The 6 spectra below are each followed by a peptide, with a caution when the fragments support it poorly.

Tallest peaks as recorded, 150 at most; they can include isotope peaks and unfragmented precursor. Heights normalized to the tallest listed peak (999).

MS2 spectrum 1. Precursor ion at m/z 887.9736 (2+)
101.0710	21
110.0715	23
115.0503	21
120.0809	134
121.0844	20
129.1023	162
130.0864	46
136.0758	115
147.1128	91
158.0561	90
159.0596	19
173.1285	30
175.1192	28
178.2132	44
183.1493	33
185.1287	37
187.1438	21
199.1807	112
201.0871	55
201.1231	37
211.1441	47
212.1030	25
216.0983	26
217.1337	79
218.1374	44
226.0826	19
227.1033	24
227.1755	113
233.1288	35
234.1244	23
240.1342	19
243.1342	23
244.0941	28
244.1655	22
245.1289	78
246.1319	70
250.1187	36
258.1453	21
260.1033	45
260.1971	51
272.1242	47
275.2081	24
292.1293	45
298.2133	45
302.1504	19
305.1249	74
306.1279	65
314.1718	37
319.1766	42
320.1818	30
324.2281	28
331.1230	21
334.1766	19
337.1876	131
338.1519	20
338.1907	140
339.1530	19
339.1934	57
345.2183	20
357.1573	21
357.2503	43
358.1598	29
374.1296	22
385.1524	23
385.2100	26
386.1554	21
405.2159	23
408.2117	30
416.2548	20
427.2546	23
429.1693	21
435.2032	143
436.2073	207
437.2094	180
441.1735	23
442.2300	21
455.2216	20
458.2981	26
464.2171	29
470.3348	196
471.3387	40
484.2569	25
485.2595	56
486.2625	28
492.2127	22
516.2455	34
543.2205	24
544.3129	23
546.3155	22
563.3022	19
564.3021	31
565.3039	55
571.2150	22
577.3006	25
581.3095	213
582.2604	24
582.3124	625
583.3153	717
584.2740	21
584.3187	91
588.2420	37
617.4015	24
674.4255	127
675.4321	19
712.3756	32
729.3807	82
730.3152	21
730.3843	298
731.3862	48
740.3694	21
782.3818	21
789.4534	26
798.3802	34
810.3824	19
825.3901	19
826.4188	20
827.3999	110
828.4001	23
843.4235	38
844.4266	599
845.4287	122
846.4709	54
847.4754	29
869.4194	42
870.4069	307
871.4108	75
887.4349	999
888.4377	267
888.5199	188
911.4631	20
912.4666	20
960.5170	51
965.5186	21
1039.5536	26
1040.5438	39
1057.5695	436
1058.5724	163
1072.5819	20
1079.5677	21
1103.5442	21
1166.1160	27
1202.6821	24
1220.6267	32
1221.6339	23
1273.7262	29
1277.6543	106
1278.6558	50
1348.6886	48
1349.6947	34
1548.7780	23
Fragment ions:
ion	m/z
y10	1057.5695
y4	470.3348
y10+i	1058.5724
y1-18	129.1023
Imm-F	120.0809
y6	674.4255
Imm-Y	136.0758
b2	227.1755
a2	199.1807
y12	1277.6543
y1	147.1128
y8	846.4709
y2	260.1971
y9	960.5170
y12+i	1278.6558
y13	1348.6886
internal-AEA	272.1242
y1-17	130.0864
b3	298.2133
internal-AGY	292.1293
y4+i	471.3387
y10-17	1040.5438
internal-LAE	314.1718
internal-PNGN[Deamidated]GF	588.2420
y13+i	1349.6947
y11	1220.6267
y8+i	847.4754
internal-PIL	324.2281
internal-LAEA	385.2100
y7	789.4534
y5	617.4015
b4	427.2546
internal-PNGN[Deamidated]G	441.1735
y15	1548.7780
y11+i	1221.6339
Imm-F+i	121.0844
b9-18+i	912.4666
b9-18	911.4631
y6+i	675.4321
internal-GFP	302.1504
Match: LLAEAGYPNGN[Deamidated]GFPILK
Conf.: high
Alternatives: nothing close
Error: +1.4 ppm | Bond coverage: 14 of 16

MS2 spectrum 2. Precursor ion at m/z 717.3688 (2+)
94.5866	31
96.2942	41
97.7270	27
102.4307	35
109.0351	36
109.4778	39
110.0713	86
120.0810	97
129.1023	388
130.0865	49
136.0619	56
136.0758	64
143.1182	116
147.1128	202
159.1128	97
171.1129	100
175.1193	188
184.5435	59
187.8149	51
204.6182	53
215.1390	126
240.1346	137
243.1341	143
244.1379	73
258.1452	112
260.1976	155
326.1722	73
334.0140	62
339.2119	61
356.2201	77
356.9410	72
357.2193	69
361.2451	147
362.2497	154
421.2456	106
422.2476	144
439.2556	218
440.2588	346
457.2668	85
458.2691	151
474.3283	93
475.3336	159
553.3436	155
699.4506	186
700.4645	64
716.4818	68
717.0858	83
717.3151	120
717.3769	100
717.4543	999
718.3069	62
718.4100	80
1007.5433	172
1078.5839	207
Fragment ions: no assignments
Match: no confident match

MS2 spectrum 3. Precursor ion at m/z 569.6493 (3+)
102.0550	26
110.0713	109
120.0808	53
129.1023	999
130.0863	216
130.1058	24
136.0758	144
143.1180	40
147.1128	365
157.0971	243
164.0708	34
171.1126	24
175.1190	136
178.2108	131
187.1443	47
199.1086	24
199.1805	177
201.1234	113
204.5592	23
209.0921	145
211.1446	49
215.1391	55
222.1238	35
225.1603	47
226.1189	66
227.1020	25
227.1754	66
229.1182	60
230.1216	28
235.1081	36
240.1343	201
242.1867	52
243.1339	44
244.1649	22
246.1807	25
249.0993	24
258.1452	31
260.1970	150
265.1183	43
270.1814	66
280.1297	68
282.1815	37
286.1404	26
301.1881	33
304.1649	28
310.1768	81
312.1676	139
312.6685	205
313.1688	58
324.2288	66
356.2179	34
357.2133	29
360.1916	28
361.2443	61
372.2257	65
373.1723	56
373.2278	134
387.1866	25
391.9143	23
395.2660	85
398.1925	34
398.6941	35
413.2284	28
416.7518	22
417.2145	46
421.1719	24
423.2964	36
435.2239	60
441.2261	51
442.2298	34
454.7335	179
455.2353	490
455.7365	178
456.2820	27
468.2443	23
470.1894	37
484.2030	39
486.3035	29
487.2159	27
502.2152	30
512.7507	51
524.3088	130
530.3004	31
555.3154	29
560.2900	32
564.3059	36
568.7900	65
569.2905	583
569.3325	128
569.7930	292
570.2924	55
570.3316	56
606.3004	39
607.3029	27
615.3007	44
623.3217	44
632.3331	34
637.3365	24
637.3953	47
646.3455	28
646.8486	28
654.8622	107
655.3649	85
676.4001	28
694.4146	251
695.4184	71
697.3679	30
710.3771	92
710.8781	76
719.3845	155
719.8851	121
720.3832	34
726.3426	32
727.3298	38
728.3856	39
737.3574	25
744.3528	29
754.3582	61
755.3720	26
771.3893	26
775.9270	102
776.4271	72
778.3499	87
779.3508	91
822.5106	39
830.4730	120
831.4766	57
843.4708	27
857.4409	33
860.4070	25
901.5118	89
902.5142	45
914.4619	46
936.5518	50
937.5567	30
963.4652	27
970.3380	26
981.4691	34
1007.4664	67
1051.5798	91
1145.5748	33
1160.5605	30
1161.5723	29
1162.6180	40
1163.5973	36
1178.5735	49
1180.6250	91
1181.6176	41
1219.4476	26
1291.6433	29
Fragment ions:
ion	m/z
y1-18	129.1023
y1	147.1128
y6	694.4146
y1-17	130.0863
y12(2+)	719.3845
y2	260.1970
Imm-Y	136.0758
y4	524.3088
y12(2+)+i	719.8851
y11(2+)	654.8622
y13(2+)	775.9270
y12-18(2+)	710.3771
y10	1180.6250
y9	1051.5798
y11(2+)+i	655.3649
y12-18(2+)+i	710.8781
y13(2+)+i	776.4271
y6+i	695.4184
y3	361.2443
internal-GIYT	435.2239
internal-KED	373.1723
y2-18	242.1867
y8	936.5518
y5	637.3953
y10+i	1181.6176
y10-18	1162.6180
y7	822.5106
y10-17	1163.5973
y12(2+)+2i	720.3832
internal-EKED	502.2152
y8+i	937.5567
y11-17(2+)	646.3455
y6-18	676.4001
y11-17(2+)+i	646.8486
internal-KEDN	487.2159
Imm-E	102.0550
internal-EKE	387.1866
y1-18+i	130.1058
Match: [Acetyl]-LIEKEDNKGIYTIK with an M+1 precursor
Conf.: high
Alternatives: nothing close
Bond coverage: 13 of 13

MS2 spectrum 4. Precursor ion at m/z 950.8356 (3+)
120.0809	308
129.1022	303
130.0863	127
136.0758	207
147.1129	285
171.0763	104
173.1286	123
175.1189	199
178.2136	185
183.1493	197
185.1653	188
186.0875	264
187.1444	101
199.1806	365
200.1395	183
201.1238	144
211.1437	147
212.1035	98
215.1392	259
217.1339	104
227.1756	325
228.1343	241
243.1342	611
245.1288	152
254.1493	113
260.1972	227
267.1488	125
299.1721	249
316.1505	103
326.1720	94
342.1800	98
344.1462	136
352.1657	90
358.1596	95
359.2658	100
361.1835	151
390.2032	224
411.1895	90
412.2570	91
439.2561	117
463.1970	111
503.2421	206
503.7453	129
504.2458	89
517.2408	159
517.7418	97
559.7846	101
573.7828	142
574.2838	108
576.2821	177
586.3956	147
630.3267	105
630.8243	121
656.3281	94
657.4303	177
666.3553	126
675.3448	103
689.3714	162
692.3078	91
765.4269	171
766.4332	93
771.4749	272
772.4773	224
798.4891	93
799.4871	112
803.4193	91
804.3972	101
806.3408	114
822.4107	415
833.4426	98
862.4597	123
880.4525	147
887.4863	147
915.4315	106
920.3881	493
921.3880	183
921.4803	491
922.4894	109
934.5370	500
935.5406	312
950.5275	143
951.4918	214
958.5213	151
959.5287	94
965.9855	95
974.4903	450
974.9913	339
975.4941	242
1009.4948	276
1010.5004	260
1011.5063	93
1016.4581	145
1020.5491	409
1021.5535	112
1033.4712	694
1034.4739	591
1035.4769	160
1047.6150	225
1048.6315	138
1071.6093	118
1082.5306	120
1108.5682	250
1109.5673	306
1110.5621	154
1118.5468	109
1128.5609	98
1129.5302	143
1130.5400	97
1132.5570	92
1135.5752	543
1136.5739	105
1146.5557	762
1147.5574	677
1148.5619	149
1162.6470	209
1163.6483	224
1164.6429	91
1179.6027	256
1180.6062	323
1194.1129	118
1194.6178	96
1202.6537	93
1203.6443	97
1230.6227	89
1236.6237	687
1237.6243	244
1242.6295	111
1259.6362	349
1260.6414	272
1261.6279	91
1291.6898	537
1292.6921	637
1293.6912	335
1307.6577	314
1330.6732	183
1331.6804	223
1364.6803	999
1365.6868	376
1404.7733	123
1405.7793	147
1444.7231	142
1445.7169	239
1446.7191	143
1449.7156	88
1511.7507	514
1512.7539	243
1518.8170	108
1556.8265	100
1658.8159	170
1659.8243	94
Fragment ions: no assignments
Match: no confident match

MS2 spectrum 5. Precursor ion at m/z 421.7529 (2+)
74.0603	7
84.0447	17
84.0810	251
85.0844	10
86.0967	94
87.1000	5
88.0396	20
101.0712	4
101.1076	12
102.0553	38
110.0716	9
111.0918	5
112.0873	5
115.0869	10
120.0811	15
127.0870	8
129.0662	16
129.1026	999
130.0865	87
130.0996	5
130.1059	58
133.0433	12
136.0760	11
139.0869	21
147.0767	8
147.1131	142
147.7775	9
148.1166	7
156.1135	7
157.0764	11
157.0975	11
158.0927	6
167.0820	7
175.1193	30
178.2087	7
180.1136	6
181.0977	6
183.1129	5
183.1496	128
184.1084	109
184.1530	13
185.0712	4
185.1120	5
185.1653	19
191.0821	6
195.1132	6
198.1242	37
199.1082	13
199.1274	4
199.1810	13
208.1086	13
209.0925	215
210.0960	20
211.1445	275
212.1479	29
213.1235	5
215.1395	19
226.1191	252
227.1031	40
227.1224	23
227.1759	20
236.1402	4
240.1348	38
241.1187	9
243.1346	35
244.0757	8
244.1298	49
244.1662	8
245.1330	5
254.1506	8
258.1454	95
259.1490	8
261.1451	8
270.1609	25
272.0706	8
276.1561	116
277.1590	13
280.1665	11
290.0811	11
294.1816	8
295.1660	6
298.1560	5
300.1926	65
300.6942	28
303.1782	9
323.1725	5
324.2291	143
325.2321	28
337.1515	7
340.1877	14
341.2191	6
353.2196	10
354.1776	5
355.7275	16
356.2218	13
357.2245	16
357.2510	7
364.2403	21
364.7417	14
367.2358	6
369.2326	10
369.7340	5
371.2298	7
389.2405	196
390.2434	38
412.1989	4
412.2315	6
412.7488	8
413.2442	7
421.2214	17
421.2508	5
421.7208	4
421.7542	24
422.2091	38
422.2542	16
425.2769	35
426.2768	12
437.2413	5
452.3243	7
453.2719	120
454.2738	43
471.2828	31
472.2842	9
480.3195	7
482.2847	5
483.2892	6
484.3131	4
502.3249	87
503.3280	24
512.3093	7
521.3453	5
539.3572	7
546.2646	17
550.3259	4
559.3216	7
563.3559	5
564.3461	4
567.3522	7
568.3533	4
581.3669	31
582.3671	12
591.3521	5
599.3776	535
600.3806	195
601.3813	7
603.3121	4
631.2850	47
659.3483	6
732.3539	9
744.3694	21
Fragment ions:
ion	m/z
y1-18	129.1026
y5	599.3776
b2-18	226.1191
Imm-K-17	84.0810
y3	389.2405
y5+i	600.3806
y1	147.1131
internal-PIEI	453.2719
Imm-L/I	86.0967
y4	502.3249
y1-17	130.0865
y5(2+)	300.1926
y1-18+i	130.1059
b2	244.1298
internal-PIEI+i	454.2738
b2-17	227.1031
y3+i	390.2434
Imm-E	102.0553
y5-18	581.3669
y5(2+)+i	300.6942
precursor(2+)	421.7542
y4+i	503.3280
b2-18+i	227.1224
Imm-E-18	84.0447
precursor(2+)+i	422.2542
b6-17(2+)	340.1877
internal-IEI	356.2218
a1	101.1076
y5-18+i	582.3671
Imm-K-17+i	85.0844
precursor-18(2+)	412.7488
y3-18	371.2298
y5+2i	601.3813
precursor-17(2+)	413.2442
y1+i	148.1166
b4-17	437.2413
b2+i	245.1330
Imm-L/I+i	87.1000
b3-18	323.1725
y4-18	484.3131
Match: KN[Deamidated]PIEIK
Conf.: medium
Alternatives: KN[Deamidated]PIIEK [very low]
These differ by one swap of neighbours.

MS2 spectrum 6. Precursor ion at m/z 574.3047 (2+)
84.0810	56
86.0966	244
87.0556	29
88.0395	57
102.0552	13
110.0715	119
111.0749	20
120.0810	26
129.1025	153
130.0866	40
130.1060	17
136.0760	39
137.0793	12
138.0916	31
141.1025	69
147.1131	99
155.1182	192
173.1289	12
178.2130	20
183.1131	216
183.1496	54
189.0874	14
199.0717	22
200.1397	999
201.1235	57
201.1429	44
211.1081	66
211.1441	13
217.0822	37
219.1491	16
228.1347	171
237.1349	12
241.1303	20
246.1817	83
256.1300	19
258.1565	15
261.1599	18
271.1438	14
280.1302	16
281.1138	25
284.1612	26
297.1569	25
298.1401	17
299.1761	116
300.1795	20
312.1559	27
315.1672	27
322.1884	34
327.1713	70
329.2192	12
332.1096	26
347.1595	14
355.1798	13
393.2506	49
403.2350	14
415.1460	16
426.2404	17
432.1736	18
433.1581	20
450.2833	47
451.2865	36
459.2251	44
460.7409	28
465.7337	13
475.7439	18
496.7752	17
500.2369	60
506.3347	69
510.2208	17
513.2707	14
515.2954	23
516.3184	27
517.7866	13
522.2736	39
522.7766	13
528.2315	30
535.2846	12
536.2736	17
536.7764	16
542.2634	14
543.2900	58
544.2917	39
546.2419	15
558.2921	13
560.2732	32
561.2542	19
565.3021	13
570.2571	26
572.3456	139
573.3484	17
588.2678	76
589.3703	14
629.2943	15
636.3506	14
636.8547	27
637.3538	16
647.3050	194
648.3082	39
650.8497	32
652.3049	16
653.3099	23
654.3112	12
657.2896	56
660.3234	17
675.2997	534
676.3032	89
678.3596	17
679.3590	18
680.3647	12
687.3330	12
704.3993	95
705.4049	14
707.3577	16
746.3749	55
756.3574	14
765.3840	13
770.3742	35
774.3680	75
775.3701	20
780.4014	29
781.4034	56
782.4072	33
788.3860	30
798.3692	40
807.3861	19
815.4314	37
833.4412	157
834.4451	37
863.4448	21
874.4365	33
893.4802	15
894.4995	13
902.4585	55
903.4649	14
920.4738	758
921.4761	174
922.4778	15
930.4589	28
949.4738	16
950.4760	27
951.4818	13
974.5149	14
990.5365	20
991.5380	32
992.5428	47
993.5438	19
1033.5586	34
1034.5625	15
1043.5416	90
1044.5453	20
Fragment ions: no assignments
Match: no reliable match

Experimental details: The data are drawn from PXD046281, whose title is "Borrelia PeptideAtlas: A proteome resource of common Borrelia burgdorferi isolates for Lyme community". Sample origin: Borreliella burgdorferi.